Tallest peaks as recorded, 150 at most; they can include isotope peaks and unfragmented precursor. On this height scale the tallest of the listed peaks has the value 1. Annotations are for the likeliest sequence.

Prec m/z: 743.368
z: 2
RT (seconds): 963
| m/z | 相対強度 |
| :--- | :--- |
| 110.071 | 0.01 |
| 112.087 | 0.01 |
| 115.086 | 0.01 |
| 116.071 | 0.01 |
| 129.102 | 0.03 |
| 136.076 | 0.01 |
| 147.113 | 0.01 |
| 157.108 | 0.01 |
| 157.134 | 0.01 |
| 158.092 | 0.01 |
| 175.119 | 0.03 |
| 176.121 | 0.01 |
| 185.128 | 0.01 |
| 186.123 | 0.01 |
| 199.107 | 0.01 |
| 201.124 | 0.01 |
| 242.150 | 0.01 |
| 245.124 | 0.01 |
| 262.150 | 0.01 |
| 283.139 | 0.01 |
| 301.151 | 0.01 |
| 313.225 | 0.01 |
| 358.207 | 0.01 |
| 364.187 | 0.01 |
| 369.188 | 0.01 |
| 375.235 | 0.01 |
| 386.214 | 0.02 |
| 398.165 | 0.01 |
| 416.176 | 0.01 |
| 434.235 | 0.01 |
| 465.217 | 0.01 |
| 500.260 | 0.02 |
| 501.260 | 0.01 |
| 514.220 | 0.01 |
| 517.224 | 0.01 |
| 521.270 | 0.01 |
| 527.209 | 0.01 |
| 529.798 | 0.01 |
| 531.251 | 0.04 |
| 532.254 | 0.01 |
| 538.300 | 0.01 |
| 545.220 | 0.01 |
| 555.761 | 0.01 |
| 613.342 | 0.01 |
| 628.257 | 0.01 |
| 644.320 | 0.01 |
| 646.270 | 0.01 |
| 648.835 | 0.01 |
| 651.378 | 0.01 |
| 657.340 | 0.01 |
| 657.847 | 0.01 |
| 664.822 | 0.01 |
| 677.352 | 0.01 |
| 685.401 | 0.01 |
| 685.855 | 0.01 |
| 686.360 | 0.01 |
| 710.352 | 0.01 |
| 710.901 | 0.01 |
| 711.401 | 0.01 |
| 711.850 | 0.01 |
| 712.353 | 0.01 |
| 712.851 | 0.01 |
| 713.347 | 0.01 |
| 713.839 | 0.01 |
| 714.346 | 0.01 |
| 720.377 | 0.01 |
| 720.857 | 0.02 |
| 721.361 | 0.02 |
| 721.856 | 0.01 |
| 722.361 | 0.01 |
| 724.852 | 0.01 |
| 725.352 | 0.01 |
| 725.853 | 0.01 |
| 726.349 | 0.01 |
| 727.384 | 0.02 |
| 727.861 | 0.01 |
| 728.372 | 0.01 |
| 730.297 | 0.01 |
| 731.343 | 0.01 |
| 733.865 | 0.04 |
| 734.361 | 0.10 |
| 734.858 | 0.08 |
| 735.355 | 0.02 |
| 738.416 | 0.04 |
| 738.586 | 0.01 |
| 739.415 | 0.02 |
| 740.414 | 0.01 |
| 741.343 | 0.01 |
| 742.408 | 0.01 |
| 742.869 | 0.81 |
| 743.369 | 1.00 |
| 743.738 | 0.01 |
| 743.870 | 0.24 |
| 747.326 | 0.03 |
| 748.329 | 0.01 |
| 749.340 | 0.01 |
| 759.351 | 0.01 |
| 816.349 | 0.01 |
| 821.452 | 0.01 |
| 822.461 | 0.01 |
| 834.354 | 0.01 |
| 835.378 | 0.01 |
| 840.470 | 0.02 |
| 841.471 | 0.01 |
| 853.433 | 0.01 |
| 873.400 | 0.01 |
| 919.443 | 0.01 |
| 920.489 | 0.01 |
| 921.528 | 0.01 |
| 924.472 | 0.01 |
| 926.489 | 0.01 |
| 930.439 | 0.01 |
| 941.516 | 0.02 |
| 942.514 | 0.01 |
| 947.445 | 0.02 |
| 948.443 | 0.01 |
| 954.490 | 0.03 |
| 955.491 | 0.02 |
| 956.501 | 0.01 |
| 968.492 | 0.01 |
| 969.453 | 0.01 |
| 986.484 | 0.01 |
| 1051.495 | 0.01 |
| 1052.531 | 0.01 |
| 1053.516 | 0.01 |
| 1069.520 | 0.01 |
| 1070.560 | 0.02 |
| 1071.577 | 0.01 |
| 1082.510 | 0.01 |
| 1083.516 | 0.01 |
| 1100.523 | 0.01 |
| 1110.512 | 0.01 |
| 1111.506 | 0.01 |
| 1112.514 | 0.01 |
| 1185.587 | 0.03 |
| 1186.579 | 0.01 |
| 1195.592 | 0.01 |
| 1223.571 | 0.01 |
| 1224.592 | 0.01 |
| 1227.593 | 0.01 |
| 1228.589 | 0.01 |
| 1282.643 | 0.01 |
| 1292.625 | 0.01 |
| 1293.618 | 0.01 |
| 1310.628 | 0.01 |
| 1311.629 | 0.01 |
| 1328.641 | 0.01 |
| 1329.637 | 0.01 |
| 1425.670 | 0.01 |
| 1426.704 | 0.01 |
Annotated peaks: 175.119 (y1+) | 386.214 (y3+) | 500.260 (y4+) | 613.342 (y5+) | 727.384 (y6+) | 840.470 (y7+) | 941.516 (y8+) | 1070.560 (y9+) | 1185.587 (y10+) | 657.340 (y11++) | 685.855 (y12++) | 301.151 (b3+) | 416.176 (b4+) | 545.220 (b5+) | 646.270 (b6+) | 759.351 (b7+) | 873.400 (b8+) | 986.484 (b9+) | 1100.523 (b10+) | 157.108 (y1-H2O+) | 158.092 (y1-NH3+) | 369.188 (y3-NH3+) | 710.352 (y6-NH3+) | 648.835 (y11-NH3++) | 283.139 (b3-H2O+) | 398.165 (b4-H2O+) | 527.209 (b5-H2O+) | 628.257 (b6-H2O+) | 741.343 (b7-H2O+) | 969.453 (b9-NH3+) | 1082.510 (b10-H2O+) | 1293.618 (b12-H2O+) | 517.224 (a5+) | 734.361 (precursor-H2O++) | 743.369 (precursor++) | 186.123 (internal GK) | 112.087 (immonium R-NH3) | 176.121 (y1+ M+1) | 501.260 (y4+ M+1) | 657.847 (y11++ M+1) | 686.360 (y12++ M+1) | 734.858 (precursor-H2O++ M+1) | 735.355 (precursor-H2O++ M+2) | 743.870 (precursor++ M+1) | 841.471 (y7+ M+1) | 942.514 (y8+ M+1) | 1083.516 (b10-H2O+ M+1)
Proposed sequence: DGKDETLNINPNR
Match probability: 99%
PTMs: none | Molecular formula: C60H100N20O24 | Theoretical neutral mass: 1484.7219 Da | Explained intensity: 54% | Cleavages seen: 11 of 12 | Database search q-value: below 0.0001 | Neutral mass: 1484.721 Da | Stretches of unproven order: P11-N12
Apparently also in the isolation window: RTGTDTDSIYISR, 2+, precursor 742.87. Ions: 262.150 (y2+) | 375.235 (y3+) | 531.251 (b5+) | 538.300 (y4+) | 651.378 (y5+) | 738.416 (y6+) | 747.326 (b7+) | 834.354 (b8+) | 947.445 (b9+) | 954.490 (y8+) | 1069.520 (y9+) | 1110.512 (b10+) | 1227.593 (y11+) | 1310.628 (b12+) | 1328.641 (y12+)

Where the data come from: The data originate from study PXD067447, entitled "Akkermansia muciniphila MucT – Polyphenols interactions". Sample source (organism): Akkermansia muciniphila ATCC BAA-835. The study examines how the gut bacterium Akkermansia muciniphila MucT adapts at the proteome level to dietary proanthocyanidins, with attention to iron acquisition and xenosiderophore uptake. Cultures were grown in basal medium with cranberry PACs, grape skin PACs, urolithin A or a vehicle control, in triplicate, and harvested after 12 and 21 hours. Sample details: strain: MucT (ATCC BAA-835); material: cells; medium: basal medium; treatment: vehicle control; time: 21 h. Cleavage enzyme: trypsin. Note that the data were acquired on Orbitrap Exploris 480 with HCD fragmentation.